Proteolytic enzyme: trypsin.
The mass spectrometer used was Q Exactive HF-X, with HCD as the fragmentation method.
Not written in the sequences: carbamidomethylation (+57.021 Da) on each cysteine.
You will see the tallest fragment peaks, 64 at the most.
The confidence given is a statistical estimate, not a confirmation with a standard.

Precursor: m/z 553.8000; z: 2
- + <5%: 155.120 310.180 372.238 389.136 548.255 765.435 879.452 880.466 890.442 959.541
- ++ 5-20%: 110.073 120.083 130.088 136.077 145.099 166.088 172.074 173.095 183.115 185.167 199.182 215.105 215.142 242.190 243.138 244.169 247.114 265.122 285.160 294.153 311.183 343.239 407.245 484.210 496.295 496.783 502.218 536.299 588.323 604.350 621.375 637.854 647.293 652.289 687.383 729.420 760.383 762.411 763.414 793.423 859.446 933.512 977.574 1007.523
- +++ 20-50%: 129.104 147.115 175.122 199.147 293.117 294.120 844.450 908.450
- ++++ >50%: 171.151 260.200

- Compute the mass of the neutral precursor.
  It is 1105.585 Da, since (m/z − 1.00728) × 2 gives that value.

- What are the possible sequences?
  VVDGDTIIM(ox)K, probability 99%

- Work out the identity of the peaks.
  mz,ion
129.104,y1-H2O
130.088,y1-NH3
147.115,y1
171.151,a2
199.147,b2
294.153,y2
343.239,y3-CH4SO
389.136,DGDT internal
604.350,y5-NH3
621.375,y5
729.420,y7-CH4SO
793.423,y7
844.450,y8-CH4SO
890.442,y8-H2O
908.450,y8
1007.523,y9

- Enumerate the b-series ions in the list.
  b2.